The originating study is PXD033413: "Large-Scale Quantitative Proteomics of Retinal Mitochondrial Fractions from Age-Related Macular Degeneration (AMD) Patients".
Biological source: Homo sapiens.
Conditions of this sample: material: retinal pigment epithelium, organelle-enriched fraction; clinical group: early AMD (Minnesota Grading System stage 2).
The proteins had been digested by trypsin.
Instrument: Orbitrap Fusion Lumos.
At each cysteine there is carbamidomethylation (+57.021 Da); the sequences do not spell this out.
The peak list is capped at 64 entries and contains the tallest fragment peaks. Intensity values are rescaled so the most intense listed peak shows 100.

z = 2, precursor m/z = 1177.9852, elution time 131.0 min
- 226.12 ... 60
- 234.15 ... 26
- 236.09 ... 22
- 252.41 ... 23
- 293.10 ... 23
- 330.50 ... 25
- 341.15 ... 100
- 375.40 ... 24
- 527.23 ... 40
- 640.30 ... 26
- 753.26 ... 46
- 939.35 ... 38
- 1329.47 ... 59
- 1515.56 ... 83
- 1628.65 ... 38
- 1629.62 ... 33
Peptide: SLPQDWLWCETWCDDESK (90%)
Modified residues: only the fixed ones
Mass error: -2.6 ppm
Protein: UDP-glucose:glycoprotein glucosyltransferase 2 (UGGT2, Q9NYU1)
Residues: 1442-1459
Measured neutral mass: 2353.956 Da
Fragment ions:
* 341.15 = int PQD
* 1515.56 = y11
* 226.12 = int PQ
* 1329.47 = y10
* 753.26 = y6
* 527.23 = int PQDW
* 939.35 = y7
* 1628.65 = y12
* 234.15 = y2